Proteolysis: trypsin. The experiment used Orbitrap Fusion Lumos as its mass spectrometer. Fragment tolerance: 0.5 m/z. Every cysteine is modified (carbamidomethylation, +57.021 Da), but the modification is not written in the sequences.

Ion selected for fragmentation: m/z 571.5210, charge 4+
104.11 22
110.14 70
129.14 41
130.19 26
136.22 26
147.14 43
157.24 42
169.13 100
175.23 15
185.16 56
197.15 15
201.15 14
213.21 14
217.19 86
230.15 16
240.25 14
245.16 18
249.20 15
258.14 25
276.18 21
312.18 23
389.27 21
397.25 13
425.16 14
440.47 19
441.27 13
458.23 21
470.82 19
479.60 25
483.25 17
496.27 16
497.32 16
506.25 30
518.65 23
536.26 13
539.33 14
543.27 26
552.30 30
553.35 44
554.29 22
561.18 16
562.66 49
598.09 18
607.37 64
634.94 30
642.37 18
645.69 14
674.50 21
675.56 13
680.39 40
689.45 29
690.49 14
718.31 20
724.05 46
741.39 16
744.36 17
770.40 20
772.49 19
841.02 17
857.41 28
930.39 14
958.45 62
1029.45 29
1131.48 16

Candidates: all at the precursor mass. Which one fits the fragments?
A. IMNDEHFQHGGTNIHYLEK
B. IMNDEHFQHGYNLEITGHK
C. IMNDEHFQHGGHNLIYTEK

Option A. Per candidate, the matched b and y ions number 16 for A, 12 for B and 13 for C.

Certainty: 0.99
Annotation: y_1 (147.14), y_2 (276.18), y_3 (389.27), y_4 (552.30), y_5 (689.45), y_10 (1131.48), y_11++ (634.94), y_13++ (772.49), y_14++ (841.02), y_14+++ (561.18), y_17+++ (680.39), y_18+++ (724.05), b_2 (245.16), b_13++ (741.39), y_1-H2O (129.14), y_2-H2O (258.14), b_15-H2O++ (857.41), a_2 (217.19), imm M (104.11), imm H (110.14), imm Y (136.22), y_5 isotope (690.49)